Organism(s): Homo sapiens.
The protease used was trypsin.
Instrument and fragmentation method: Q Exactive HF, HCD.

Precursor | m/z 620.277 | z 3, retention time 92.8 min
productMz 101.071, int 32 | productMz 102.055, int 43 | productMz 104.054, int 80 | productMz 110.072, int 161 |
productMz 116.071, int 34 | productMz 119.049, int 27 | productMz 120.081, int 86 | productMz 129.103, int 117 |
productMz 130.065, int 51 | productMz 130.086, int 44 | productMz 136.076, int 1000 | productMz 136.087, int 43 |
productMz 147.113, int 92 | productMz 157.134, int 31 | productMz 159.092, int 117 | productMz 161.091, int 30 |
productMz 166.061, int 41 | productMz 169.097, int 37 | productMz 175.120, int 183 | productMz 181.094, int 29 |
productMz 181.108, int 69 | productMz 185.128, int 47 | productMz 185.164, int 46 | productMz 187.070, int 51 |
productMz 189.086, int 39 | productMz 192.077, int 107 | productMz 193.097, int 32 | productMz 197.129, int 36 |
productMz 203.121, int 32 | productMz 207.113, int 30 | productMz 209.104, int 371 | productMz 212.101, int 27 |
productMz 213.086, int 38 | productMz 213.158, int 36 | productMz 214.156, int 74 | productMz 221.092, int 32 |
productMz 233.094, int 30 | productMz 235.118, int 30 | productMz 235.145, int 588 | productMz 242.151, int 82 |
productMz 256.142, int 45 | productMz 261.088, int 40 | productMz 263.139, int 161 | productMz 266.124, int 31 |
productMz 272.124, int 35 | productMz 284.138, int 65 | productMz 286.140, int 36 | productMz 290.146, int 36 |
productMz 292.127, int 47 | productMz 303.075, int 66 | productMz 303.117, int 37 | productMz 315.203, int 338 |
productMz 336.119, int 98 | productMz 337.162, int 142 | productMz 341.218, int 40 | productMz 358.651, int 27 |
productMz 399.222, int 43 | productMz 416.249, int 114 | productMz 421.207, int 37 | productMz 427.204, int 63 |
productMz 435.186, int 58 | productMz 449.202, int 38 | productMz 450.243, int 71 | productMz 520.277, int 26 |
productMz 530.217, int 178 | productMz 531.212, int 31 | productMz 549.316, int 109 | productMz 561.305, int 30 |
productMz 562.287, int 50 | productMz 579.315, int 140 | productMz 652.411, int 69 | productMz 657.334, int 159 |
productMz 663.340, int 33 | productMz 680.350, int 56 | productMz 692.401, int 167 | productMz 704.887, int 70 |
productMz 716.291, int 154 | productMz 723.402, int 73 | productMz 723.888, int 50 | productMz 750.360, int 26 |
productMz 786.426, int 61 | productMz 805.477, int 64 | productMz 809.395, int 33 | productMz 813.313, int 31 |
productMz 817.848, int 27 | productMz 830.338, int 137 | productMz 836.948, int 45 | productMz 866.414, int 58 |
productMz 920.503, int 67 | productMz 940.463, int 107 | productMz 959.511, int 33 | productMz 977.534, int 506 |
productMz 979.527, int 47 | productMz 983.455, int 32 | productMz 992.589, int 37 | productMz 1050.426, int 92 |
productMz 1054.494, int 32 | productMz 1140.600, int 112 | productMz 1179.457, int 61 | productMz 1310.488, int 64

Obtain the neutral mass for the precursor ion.
That works out to 1857.809 Da: (m/z − 1.00728) × 3.

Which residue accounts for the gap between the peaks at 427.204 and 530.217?
Gap: 103.013 | Match: cysteine (C) | Residue mass: 103.009

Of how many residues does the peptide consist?
The peptide is 15 residues long.

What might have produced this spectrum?
1) AHQLVMEGYNWCHDR	0.99

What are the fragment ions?
175.120 is y1+ | 290.146 is y2+ | 427.204 is y3+ | 530.217 is y4+ | 716.291 is y5+ | 358.651 is y5++ | 830.338 is y6+ | 1050.426 is y8+ | 1179.457 is y9+ | 1310.488 is y10+ | 209.104 is b2+ | 337.162 is b3+ | 450.243 is b4+ | 549.316 is b5+ | 680.350 is b6+ | 809.395 is b7+ | 866.414 is b8+ | 813.313 is y6-NH3+ | 663.340 is b6-NH3+ | 181.108 is a2+ | 341.218 is int QLV | 101.071 is Imm-Q | 102.055 is Imm-E | 104.054 is Imm-M | 110.072 is Imm-H | 136.076 is Imm-Y | 159.092 is Imm-W

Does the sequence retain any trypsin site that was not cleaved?
None.

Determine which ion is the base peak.
At m/z 136.076: Imm-Y, corresponding to the immonium ion of tyrosine.

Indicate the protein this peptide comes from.
Serine/threonine-protein phosphatase 2A catalytic subunit alpha isoform (PPP2CA, P67775), residues 240 to 254 (not unique: other genes encoding it, 1).